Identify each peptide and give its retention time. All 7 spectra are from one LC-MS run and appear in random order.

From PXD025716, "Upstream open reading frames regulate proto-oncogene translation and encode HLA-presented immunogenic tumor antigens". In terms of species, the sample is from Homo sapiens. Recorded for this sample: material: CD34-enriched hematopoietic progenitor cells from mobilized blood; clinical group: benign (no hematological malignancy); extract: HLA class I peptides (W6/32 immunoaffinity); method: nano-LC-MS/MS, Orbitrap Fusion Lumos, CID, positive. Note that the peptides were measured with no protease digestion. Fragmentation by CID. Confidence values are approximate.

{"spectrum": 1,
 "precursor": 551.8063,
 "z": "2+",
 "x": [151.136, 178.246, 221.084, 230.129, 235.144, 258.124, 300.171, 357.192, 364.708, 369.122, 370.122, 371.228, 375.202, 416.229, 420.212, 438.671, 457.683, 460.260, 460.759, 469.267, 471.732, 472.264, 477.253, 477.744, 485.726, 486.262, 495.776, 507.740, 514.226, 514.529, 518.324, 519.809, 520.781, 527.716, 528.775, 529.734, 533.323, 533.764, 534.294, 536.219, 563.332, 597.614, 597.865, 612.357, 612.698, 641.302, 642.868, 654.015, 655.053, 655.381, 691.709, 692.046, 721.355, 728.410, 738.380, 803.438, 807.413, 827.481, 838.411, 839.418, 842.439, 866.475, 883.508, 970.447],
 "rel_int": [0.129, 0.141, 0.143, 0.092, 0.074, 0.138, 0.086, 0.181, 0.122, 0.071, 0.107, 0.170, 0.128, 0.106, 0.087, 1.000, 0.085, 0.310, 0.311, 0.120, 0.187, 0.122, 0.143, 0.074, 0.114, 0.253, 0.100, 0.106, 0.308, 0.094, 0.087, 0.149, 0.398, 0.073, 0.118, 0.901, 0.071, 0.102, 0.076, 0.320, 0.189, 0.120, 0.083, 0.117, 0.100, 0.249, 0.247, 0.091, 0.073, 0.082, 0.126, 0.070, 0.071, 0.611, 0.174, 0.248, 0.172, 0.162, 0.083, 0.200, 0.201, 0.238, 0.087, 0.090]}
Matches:
1. QFVPKSHLF: 99%
Peak labels: 258.12: b2-H2O | 357.19: b3-H2O | 364.71: y6^2+ | 375.20: b3 | 416.23: y3 | 460.26: b8-H2O^2+ | 460.76: b8-NH3^2+ | 469.27: b8^2+ | 472.26: b4 | 563.33: int. PKSHL | 728.41: y6 | 807.41: b7-NH3 | 827.48: y7
Recorded at 42.2 min

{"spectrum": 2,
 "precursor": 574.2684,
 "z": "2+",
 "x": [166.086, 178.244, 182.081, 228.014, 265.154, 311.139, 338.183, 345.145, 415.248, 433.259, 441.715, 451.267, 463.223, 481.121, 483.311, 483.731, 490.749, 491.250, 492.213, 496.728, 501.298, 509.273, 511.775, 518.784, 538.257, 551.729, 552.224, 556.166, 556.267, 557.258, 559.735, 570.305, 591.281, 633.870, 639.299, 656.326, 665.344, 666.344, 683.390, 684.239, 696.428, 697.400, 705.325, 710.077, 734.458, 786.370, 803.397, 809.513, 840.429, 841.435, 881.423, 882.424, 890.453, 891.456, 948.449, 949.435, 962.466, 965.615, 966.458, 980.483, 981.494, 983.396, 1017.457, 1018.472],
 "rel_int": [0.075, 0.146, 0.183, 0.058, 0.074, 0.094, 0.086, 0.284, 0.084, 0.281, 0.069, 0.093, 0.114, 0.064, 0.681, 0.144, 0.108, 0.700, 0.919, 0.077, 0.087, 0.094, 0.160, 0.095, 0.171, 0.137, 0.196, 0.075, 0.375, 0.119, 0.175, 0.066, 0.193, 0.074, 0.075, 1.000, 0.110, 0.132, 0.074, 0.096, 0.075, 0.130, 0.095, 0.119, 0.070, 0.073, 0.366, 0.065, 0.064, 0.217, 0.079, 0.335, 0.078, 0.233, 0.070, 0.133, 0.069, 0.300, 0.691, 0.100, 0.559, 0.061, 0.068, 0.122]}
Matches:
1. EEALNVFYY: 99%
Peak labels: 182.08: y1 | 345.15: y2 | 492.21: y3 | 557.26: b5 | 591.28: y4 | 639.30: b6-NH3 | 656.33: b6 | 705.33: y5 | 786.37: b7-NH3 | 803.40: b7 | 948.45: b8-H2O | 949.44: b8-NH3 | 966.46: b8
Another precursor seems to contribute: AEVLGLILRY, 2+, precursor 573.85. Ions: 338.18: y2 | 451.27: y3 | 696.43: b7 | 734.46: y6 | 809.51: b8 | 965.62: b9
Recorded at 78.9 min

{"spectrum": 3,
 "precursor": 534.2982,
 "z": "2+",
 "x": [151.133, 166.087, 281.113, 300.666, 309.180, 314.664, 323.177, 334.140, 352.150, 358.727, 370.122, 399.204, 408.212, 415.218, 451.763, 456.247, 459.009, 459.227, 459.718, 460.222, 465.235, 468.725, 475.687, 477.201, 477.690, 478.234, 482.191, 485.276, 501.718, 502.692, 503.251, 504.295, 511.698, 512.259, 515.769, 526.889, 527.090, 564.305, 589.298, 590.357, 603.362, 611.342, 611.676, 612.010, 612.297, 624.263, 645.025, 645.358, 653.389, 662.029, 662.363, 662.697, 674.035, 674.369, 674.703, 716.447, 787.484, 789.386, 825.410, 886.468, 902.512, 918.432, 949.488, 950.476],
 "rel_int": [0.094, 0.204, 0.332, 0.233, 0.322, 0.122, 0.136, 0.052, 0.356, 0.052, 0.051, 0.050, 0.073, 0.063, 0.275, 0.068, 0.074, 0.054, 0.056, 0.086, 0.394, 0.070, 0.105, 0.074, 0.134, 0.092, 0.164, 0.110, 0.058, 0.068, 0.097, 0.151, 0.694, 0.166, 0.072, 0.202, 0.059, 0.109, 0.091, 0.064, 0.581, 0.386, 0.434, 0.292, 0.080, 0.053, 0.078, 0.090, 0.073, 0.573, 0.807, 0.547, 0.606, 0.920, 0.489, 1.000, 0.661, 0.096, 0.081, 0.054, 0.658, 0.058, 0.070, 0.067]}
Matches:
1. SRFIVIADF: 99%
Peak labels: 166.09: y1 | 281.11: y2 | 334.14: y3-H2O | 352.15: y3 | 358.73: b6^2+ | 451.76: b8^2+ | 465.24: y4 | 504.30: b4 | 564.31: y5 | 603.36: b5 | 716.45: b6 | 787.48: b7 | 902.51: b8
Recorded at 70.9 min

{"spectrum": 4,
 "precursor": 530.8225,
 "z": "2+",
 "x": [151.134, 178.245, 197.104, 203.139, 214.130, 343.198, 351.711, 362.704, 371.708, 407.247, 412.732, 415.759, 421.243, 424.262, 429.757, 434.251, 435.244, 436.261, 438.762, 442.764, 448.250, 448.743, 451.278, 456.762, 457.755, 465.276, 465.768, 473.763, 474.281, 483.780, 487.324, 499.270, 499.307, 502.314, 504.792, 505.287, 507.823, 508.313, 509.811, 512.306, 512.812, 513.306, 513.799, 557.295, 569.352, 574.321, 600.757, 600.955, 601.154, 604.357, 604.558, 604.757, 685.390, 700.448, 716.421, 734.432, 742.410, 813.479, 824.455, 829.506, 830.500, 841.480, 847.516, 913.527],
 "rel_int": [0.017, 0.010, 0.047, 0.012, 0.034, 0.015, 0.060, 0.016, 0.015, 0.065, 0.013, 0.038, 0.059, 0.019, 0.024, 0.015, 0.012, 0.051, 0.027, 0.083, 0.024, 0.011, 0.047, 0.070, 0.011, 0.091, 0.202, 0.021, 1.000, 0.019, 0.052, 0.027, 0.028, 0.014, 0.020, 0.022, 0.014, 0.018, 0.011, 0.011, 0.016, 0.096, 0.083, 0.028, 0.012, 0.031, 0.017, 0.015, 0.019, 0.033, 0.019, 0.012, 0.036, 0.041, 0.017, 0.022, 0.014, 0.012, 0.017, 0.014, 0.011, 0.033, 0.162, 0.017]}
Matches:
1. GRFGRKGVAI: 99%
Peak labels: 197.10: b2-NH3 | 203.14: y2 | 214.13: b2 | 343.20: b6-NH3^2+ | 351.71: b6^2+ | 371.71: b7-NH3^2+ | 421.24: b8-NH3^2+ | 424.26: y8^2+ | 429.76: b8^2+ | 456.76: b9-NH3^2+ | 465.28: b9^2+ | 487.32: y5 | 502.31: y9^2+ | 557.30: b5-NH3 | 574.32: b5 | 685.39: b6-NH3 | 700.45: y7 | 742.41: b7-NH3 | 841.48: b8-NH3 | 847.52: y8
Recorded at 18.7 min

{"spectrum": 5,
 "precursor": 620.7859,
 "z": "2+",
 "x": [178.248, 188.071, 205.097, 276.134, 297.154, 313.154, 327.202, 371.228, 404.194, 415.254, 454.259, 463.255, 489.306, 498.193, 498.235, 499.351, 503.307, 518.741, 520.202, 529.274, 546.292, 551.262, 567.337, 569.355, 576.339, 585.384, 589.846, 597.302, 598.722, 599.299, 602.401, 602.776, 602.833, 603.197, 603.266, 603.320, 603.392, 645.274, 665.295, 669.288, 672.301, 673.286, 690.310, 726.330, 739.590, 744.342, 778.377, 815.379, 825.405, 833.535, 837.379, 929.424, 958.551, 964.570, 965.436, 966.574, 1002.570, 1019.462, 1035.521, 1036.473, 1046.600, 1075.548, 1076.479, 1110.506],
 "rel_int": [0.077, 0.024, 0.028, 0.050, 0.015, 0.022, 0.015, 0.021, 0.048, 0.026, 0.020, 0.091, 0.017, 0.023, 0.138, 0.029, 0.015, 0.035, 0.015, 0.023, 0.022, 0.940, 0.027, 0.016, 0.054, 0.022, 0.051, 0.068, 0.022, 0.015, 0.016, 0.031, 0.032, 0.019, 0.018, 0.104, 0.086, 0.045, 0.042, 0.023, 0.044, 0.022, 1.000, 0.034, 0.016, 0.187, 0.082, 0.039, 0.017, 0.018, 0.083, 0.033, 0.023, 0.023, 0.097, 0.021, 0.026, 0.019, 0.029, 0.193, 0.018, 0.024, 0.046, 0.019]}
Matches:
1. QEDFGIFQAW: 99%
Peak labels: 205.10: y1 | 276.13: y2 | 404.19: y3 | 520.20: b4 | 551.26: y4 | 672.30: b6-H2O | 673.29: b6-NH3 | 690.31: b6 | 837.38: b7 | 965.44: b8 | 1036.47: b9
Recorded at 93.2 min

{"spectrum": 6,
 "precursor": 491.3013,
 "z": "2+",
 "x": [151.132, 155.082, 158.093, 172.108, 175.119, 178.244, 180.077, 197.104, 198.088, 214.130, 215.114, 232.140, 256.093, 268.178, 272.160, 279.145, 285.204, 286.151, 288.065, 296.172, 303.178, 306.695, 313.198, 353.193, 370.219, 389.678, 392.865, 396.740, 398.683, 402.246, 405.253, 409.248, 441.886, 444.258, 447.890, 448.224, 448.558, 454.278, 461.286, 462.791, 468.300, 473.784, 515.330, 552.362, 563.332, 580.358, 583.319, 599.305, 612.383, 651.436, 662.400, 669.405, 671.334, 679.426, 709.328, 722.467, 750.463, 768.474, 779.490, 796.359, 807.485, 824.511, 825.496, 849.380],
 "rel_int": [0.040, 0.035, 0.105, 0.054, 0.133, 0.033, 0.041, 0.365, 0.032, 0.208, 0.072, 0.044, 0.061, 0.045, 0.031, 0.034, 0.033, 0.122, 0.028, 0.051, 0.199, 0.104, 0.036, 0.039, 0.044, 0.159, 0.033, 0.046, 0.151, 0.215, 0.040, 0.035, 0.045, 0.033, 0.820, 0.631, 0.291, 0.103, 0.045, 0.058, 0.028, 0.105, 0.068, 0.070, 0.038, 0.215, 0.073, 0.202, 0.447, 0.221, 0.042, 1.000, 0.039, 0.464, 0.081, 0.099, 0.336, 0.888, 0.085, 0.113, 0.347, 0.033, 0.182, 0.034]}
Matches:
1. GRVGPLVAGR: 99%
Peak labels: 155.08: int. GP | 158.09: y1-NH3 | 175.12: y1 | 197.10: b2-NH3 | 214.13: b2 | 215.11: y2-NH3 | 232.14: y2 | 285.20: a3 | 286.15: y3-NH3 | 296.17: b3-NH3 | 303.18: y3 | 306.70: y6^2+ | 313.20: b3 | 353.19: b4-NH3 | 370.22: b4 | 402.25: y4 | 454.28: y9-NH3^2+ | 462.79: y9^2+ | 515.33: y5 | 552.36: a6 | 563.33: b6-NH3 | 580.36: b6 | 612.38: y6 | 662.40: b7-NH3 | 669.41: y7 | 679.43: b7 | 722.47: a8 | 750.46: b8 | 768.47: y8 | 779.49: a9 | 807.49: b9
Recorded at 21.3 min

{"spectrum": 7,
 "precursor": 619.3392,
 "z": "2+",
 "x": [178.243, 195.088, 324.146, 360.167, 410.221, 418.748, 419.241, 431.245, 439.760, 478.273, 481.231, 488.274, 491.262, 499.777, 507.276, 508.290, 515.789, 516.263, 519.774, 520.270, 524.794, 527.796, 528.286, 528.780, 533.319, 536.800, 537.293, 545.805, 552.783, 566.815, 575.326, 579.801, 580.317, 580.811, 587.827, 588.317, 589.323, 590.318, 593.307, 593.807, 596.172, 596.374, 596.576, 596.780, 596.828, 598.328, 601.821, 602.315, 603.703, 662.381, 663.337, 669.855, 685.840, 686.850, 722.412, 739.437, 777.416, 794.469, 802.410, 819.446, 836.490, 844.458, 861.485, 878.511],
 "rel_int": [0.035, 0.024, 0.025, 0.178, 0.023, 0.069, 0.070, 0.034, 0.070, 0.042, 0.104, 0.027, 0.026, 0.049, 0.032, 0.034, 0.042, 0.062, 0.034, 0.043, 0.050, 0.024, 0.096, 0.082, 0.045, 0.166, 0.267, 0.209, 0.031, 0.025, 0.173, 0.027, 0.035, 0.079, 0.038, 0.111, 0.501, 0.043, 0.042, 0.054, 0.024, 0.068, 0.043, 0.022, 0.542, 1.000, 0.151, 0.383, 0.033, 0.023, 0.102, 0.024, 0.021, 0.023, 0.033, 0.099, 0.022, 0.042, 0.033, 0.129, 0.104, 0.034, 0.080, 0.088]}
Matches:
1. VYRRFRHGF: 99%
Peak labels: 360.17: y3 | 410.22: y6^2+ | 419.24: b3 | 431.25: b6-NH3^2+ | 439.76: b6^2+ | 488.27: y7^2+ | 499.78: b7-NH3^2+ | 508.29: b7^2+ | 516.26: y4 | 527.80: b8-H2O^2+ | 528.29: b8-NH3^2+ | 536.80: b8^2+ | 663.34: y5 | 722.41: b5 | 802.41: y6-NH3 | 819.45: y6 | 861.49: b6-NH3 | 878.51: b6
Recorded at 17.2 min